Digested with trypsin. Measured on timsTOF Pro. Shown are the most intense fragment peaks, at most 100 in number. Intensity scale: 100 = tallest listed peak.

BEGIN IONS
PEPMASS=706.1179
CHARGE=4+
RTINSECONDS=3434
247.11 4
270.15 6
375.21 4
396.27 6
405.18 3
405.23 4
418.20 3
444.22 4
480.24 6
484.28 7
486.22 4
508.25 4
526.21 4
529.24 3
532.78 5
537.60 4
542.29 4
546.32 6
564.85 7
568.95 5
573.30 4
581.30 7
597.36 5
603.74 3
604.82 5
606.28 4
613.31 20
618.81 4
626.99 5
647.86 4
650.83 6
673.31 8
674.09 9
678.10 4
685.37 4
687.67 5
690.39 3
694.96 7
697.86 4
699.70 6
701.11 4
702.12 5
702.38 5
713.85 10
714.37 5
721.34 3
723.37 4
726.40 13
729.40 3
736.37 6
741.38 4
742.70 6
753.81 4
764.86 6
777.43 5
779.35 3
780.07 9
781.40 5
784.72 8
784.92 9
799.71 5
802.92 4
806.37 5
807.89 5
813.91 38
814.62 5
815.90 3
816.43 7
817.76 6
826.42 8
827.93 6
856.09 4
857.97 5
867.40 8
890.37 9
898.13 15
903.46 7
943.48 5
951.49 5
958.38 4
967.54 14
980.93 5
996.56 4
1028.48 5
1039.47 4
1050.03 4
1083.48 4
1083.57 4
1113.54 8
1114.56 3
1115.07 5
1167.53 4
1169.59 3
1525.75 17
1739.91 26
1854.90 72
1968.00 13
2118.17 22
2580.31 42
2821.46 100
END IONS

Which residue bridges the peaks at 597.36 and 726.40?
The gap amounts to 129.04; the matching residue is glutamate (E) at residue mass 129.04.

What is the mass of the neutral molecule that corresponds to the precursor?
2820.442 Da, obtained as 4 × (m/z − 1.00728).

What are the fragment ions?
y9 2+ at 604.82, y12 +TSE at 1525.75, y13 2+ +T at 813.91, y14 +I at 1739.91, y15 +D at 1854.90, y16 +L at 1968.00, y19 2+ +IEQ at 1169.59, y19 3+ at 780.07, y20 3+ +I at 817.76, y21 +E at 2580.31, y22 3+ +Q at 903.46, b4 at 484.28, b5 +I at 597.36, b6 +E at 726.40, b8 +QL at 967.54, p at 2821.46, int(EQLD) at 486.22

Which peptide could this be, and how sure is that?
IQEIIEQLDITTSEYEKEKLNER, probability 0.99

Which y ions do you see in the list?
y9, y12, y13, y14, y15, y16, y19, y20, y21 and y22.